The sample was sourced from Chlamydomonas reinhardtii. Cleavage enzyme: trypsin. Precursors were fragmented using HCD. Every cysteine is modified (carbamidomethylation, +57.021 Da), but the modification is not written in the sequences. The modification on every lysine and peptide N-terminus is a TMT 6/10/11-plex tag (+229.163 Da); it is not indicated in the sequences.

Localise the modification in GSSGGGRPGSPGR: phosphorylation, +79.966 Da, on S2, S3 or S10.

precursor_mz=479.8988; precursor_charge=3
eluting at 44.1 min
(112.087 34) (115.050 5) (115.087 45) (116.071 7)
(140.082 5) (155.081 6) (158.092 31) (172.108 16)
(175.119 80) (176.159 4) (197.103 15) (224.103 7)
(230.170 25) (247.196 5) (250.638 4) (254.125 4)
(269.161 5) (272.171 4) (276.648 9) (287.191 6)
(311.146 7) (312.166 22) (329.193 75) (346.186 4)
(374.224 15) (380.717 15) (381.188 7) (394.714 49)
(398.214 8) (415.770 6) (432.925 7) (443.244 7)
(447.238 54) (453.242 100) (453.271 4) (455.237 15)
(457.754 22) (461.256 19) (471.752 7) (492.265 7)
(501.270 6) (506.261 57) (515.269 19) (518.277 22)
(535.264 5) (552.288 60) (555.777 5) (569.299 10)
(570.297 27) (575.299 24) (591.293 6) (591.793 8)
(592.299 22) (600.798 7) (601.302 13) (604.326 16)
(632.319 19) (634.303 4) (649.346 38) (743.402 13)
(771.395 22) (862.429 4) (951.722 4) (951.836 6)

Judged by b7^2 at 394.714, b4 at 518.277 and b5 at 575.299, the fit is to S10 and not to S3. Take b7^2 at 394.714, b4 at 518.277 and b5 at 575.299: this evidence fits S10 and not S2. The site is S10, that is, GSSGGGRPGS(ph)PGR.

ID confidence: 99%
Ion assignments: 112.09 (R-NH3 immonium) | 115.05 (internal GG) | 155.08 (internal PG) | 158.09 (y1-NH3) | 175.12 (y1) | 230.17 (cleaved tag) | 276.65 (y6-H3PO4^2) | 287.19 (b1) | 312.17 (y3-NH3) | 329.19 (y3) | 374.22 (b2) | 394.71 (b7^2) | 398.21 (y4-H3PO4) | 443.24 (b8^2) | 447.24 (prec-H3PO4^3) | 455.24 (y5-H3PO4) | 461.26 (b3) | 471.75 (b9^2) | 506.26 (b10-H3PO4^2) | 518.28 (b4) | 552.29 (y6-H3PO4) | 575.30 (b5) | 604.33 (a6) | 632.32 (b6) | 771.40 (b7-NH3)